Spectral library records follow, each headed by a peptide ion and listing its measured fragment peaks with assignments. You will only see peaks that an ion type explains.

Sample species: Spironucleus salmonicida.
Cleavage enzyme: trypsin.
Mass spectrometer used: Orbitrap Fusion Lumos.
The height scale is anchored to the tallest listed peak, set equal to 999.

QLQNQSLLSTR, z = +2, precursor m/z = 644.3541
214.155	108	a2
242.150	64	b2
276.165	66	y2
363.198	273	y3
476.281	248	y4
589.366	70	y5
595.284	86	b5-NH3
635.347	999	parent-H2O++
676.397	564	y6
804.451	214	y7
918.502	452	y8
1046.553	722	y9
Assignment confidence: 0.99

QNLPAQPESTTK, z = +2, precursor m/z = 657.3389
169.097	47	PA internal
225.098	189	b2-H2O
226.082	119	b2-NH3
243.108	327	b2
297.155	141	PAQ internal
328.196	23	a3
338.182	125	b3-H2O
339.165	76	b3-NH3
356.192	212	b3
436.215	37	b4-NH3
436.243	68	y4
479.745	202	y9++
648.331	213	parent-H2O++
662.334	656	y6
773.364	83	y7-NH3
790.393	67	y7
861.428	146	y8
940.471	72	y9-H2O
958.482	999	y9
1071.569	81	y10
Assignment confidence: 0.99